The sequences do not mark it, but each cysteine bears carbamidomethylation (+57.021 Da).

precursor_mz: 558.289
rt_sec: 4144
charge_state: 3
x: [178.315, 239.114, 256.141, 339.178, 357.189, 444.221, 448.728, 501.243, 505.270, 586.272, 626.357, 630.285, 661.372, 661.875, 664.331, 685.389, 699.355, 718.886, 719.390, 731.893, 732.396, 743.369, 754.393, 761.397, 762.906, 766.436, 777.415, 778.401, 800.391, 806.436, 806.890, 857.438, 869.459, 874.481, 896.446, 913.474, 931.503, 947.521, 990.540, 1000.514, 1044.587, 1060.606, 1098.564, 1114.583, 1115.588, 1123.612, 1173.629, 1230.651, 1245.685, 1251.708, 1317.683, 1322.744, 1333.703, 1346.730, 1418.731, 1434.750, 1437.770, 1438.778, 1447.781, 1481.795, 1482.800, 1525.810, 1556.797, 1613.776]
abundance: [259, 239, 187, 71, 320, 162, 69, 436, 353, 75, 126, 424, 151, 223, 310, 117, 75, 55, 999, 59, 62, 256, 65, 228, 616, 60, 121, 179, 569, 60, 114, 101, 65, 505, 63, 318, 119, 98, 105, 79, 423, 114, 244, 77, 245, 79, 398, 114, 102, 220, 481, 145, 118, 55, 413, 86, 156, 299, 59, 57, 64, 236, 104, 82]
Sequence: THTSGEIGLLPKADSF 99%
Calculated monoisotopic mass: 1671.8468 Da
Matched intensity: 76%
Cleavages seen: 15 of 15
From protein: FRAS1-related extracellular matrix protein 2 (FREM2, Q5SZK8)
Protein positions: 1017-1032
Taxon: Homo sapiens
Precursor neutral mass: 1671.845 Da
Order not fixed by the main ion series: none
Peak assignments: 239.114 (b2), 256.141 (c2), 357.189 (c3), 444.221 (c4), 448.728 (b9 2+), 501.243 (c5), 505.270 (b10 2+), 626.357 (c12 2+), 630.285 (c6), 661.875 (c13 2+), 664.331 (y6), 719.390 (c14 2+), 743.369 (c7), 754.393 (b15 2+), 761.397 (z7), 762.906 (c15 2+), 777.415 (y7), 778.401 (z15 2+), 800.391 (c8), 874.481 (z8), 896.446 (b9), 913.474 (c9), 931.503 (z9), 947.521 (y9), 1044.587 (z10), 1060.606 (y10), 1123.612 (c11), 1173.629 (z11), 1230.651 (z12), 1251.708 (c12), 1317.683 (z13), 1322.744 (c13), 1333.703 (y13), 1418.731 (z14), 1434.750 (y14), 1437.770 (c14), 1556.797 (z15+H)

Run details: The sample is from Homo sapiens. Experimental condition: method: Orbitrap Fusion Lumos, chymotrypsin digest, EThcD. The proteins had been digested by chymotrypsin. Precursors were fragmented using EThcD.